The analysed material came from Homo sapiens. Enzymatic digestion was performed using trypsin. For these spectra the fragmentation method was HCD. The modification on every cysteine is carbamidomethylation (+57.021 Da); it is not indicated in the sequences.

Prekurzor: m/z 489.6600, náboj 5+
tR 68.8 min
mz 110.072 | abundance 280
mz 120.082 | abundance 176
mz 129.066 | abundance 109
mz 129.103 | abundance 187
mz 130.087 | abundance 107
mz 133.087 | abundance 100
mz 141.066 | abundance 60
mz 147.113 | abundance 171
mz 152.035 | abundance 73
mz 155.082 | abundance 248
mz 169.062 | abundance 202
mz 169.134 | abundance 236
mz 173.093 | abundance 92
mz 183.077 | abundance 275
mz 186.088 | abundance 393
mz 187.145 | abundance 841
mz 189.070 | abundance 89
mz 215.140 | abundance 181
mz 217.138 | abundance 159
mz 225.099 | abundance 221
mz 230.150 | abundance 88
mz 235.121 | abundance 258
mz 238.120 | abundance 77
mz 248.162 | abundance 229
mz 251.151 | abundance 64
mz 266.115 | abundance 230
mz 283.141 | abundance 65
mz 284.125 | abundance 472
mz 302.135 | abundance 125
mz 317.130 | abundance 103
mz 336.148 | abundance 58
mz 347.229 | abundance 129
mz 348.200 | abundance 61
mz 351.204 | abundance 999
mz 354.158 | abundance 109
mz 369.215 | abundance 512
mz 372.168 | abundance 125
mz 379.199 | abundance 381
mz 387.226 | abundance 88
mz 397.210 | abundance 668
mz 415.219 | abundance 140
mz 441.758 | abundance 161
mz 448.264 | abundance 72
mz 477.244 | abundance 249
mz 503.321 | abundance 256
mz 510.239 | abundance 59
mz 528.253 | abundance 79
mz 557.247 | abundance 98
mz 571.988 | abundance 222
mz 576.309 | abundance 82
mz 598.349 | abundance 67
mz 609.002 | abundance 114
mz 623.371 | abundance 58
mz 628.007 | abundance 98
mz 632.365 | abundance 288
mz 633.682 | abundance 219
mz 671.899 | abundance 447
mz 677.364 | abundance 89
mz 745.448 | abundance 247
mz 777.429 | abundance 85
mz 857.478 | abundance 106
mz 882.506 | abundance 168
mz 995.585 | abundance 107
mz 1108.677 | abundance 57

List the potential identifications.
EATIMGQFSHPHILHLEGVVTK [very strong, 99%]

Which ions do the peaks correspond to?
110.072 -> Imm-H; 120.082 -> Imm-F; 129.103 -> y(1)-H2O; 130.087 -> y(1)-NH3; 147.113 -> y(1); 173.093 -> a(2); 183.077 -> b(2)-H2O; 186.088 -> int GQ; 189.070 -> int MG; 215.140 -> y(4)-NH3++; 225.099 -> int SH; 230.150 -> y(2)-H2O; 235.121 -> int HP; 248.162 -> y(2); 251.151 -> int HI; 284.125 -> b(3)-H2O; 302.135 -> b(3); 317.130 -> int MGQ; 347.229 -> y(3); 354.158 -> int FSH-H2O; 372.168 -> int FSH; 387.226 -> a(4); 397.210 -> b(4)-H2O; 415.219 -> b(4); 441.758 -> y(8)++; 448.264 -> y(12)+++; 503.321 -> y(5); 528.253 -> b(5)-H2O; 571.988 -> y(15)+++; 598.349 -> int PHILH; 623.371 -> y(11)++; 632.365 -> y(6); 633.682 -> y(17)+++; 671.899 -> y(12)++; 677.364 -> y(18)+++; 745.448 -> y(7); 857.478 -> y(15)++; 882.506 -> y(8); 995.585 -> y(9); 1108.677 -> y(10)

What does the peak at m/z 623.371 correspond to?
mz=623.371; ion=y(11)++; description=the last 11 residues (HILHLEGVVTK), charge 2+

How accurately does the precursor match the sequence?
From the calculated m/z, 489.6609, an error of -1.9 ppm follows.

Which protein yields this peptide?
Ephrin type-A receptor 1 (EPHA1, P21709), residues 673 to 694.